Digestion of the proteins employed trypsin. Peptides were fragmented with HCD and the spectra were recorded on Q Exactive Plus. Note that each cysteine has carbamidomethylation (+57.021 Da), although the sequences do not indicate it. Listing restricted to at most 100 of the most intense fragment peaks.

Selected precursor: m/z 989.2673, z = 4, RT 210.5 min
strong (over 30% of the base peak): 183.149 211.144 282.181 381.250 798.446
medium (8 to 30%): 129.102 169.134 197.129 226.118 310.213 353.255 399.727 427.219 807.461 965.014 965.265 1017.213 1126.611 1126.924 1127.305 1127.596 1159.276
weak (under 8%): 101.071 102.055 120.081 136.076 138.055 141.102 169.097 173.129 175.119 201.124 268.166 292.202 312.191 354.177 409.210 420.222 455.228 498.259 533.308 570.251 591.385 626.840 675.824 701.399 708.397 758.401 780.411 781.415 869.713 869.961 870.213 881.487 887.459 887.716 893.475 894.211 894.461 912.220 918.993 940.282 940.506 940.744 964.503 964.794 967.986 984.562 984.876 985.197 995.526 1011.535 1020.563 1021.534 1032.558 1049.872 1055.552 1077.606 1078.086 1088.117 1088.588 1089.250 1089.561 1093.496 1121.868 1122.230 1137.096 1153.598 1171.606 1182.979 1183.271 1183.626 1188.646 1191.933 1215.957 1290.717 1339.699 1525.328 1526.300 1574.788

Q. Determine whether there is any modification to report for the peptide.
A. Affirmative: phosphorylation on S15 and phosphorylation on T28.

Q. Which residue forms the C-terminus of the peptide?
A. It is arginine (R).

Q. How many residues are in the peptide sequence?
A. Peptide length = 36 residues.

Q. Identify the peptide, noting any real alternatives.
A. VPLAPITDPQQLQLS(ph)PLKGLSLVDKENT(ph)PPALSGTR (prob. 98%)

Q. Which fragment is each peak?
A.
| m/z | ion |
|---|---|
| 101.07 | Q immonium |
| 102.06 | E immonium |
| 141.10 | AP-CO internal |
| 169.10 | AP internal |
| 169.13 | a2 |
| 173.13 | LS-CO internal |
| 175.12 | y1 |
| 183.15 | PL-CO internal |
| 197.13 | b2 |
| 201.12 | LS internal |
| 211.14 | PL internal |
| 226.12 | PQ internal |
| 282.18 | PLA internal |
| 292.20 | b3-H2O |
| 310.21 | b3 |
| 312.19 | PIT internal |
| 353.26 | a4 |
| 354.18 | PQQ internal |
| 381.25 | b4 |
| 399.73 | y8++ |
| 420.22 | y4 |
| 427.22 | PITD internal |
| 498.26 | y10-H3PO4++ |
| 533.31 | y5 |
| 591.39 | b6 |
| 626.84 | y12-H3PO4++ |
| 675.82 | y12++ |
| 701.40 | y7 |
| 758.40 | y21+++ |
| 781.42 | y8-NH3 |
| 798.45 | y8 |
| 807.46 | b8 |
| 881.49 | y9-H3PO4 |
| 894.46 | y24+++ |
| 918.99 | y18-H3PO4++ |
| 964.50 | y35++++ |
| 967.99 | y18++ |
| 995.53 | y10-H3PO4 |
| 1032.56 | b10 |
| 1049.87 | y28+++ |
| 1088.12 | y21-H3PO4++ |
| 1088.59 | y20++ |
| 1093.50 | y10 |
| 1137.10 | y21++ |
| 1171.61 | y22-H3PO4++ |
| 1191.93 | y32+++ |
| 1525.33 | y28-H3PO4++ |